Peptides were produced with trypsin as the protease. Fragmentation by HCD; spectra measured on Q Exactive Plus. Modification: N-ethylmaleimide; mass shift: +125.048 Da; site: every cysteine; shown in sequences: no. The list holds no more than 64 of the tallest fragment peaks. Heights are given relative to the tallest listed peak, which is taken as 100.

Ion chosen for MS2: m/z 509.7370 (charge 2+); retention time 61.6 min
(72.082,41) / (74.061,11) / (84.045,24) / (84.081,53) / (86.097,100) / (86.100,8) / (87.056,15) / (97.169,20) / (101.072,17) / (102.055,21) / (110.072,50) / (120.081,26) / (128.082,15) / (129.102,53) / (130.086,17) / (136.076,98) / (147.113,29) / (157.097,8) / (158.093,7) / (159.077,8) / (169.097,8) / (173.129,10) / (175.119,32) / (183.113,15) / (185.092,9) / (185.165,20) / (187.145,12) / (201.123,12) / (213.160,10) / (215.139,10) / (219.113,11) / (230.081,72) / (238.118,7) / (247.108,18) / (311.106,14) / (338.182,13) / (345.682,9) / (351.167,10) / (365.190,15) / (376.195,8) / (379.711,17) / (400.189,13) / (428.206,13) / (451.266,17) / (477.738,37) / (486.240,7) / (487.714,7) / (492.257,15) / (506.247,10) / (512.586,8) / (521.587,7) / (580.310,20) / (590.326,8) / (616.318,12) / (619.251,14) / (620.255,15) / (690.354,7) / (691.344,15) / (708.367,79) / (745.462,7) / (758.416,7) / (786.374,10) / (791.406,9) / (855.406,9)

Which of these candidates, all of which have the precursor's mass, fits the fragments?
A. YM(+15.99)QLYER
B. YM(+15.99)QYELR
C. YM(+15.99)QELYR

Answer C: YM(+15.99)QELYR. Counting the matched b and y ions gives 6 for A, 6 for B and 8 for C.

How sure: 99%
Fragment ions: 175.119: y1, 338.182: y2, 451.266: y3, 580.310: y4, 708.367: y5, 855.406: y6, 428.206: y6(2+), 311.106: b2, 158.093: y1-17, 690.354: y5-18, 691.344: y5-17, 345.682: y5-18(2+), 791.406: y6-64, 247.108: b2-64, 477.738: precursor-64(2+), 84.045: Imm-E-18, 86.097: Imm-L/I, 101.072: Imm-Q, 102.055: Imm-E, 136.076: Imm-Y